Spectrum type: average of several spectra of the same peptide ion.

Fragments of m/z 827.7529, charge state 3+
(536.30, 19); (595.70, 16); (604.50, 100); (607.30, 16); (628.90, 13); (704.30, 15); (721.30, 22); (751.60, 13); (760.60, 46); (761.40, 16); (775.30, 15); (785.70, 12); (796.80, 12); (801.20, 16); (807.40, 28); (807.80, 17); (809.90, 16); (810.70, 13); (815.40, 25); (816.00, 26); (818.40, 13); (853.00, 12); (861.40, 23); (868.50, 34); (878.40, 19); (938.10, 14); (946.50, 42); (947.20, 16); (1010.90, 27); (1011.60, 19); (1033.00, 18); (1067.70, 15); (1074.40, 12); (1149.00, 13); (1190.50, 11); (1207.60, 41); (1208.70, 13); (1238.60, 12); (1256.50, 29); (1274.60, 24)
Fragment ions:
536.30  y4
604.50  y10^2+
607.30  y5
628.90  b12-H2O^2+
704.30  y6-NH3 or y12^2+
721.30  y6
760.60  b7 or y13^2+
807.40  b15^2+
861.40  y15^2+
868.50  y7
946.50  y17^2+
1010.90  y18^2+
1067.70  y19^2+
1149.00  y20^2+
1207.60  y10
1208.70  y10 isotope
1274.60  b12
Assignment: AIYIEGINSLSIPELFNAC[Carbamidomethyl]NSR
Confidence: confident, 99%
Modifications: carbamidomethylation on C19; Chemical formula: C109H173N29O35S; Theoretical neutral mass: 2480.2370 Da; Intensity explained: 57%; Protein: LETM1 domain-containing protein mdm28, mitochondrial (mdm28, O13920); Position in protein: 313-334; Stretches of unproven order: A1-I2, G6-I7, N8-I12, P13-L15, C19-R22

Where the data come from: Sample origin: Schizosaccharomyces pombe. Frag. method: CID. Fragment tolerance: 0.5 m/z.